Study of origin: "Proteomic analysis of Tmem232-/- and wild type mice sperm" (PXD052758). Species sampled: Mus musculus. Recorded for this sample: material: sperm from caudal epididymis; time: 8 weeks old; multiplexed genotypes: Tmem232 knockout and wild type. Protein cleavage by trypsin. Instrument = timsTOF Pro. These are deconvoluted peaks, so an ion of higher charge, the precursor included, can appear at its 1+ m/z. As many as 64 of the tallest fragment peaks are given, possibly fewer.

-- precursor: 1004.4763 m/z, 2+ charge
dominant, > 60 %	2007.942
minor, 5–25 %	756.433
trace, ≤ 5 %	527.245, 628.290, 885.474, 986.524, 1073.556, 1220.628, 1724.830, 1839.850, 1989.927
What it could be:
* (+26)-AADKDTC(cam)FSTEGPNLVTR: probable
Mods: an acetaldehyde adduct on the N-terminus and carbamidomethylation on C7; Precursor mass error: +0.6 ppm; Share of listed intensity explained: 97%; Cleavages seen: 9 of 17; Organism: Mus musculus; Precursor neutral mass: 2006.938 Da
Assigned peaks: precursor 2007.942 | y7 756.433 | y10 1073.556 | b6 628.290 | b5 527.245 | y15 1724.830 | y9 986.524 | y16 1839.850 | y8 885.474 | y11 1220.628